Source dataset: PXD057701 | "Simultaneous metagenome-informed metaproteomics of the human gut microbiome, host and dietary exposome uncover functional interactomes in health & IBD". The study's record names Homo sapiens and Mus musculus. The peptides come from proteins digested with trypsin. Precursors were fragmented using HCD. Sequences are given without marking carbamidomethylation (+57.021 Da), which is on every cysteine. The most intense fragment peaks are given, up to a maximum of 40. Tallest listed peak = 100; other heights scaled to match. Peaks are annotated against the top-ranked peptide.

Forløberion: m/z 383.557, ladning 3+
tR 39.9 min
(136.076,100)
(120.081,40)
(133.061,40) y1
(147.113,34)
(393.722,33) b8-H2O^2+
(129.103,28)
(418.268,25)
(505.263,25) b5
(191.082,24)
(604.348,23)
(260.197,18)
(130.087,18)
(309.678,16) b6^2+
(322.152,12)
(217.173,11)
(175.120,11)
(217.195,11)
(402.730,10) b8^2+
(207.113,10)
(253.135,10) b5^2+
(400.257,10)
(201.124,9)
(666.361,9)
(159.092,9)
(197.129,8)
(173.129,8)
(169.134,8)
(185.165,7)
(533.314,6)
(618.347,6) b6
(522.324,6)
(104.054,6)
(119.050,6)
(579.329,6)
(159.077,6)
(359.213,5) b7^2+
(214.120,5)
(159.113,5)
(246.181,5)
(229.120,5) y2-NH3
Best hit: RPGGHLVSVLN
Probability correct: 0.99
Monoisotopic mass: 1147.6462 Da
Share of listed intensity explained: 24%
Cleavages seen: 5 of 10
From protein: Regenerating islet-derived protein 3-beta (Reg3b, P35230)
Position in protein: 71-81
Protein's organism: Mus musculus
Precursor neutral mass: 1147.649 Da
Cleavage: one end was not made by the enzyme
Order not shown by the fragments: R1-H5, V9-L10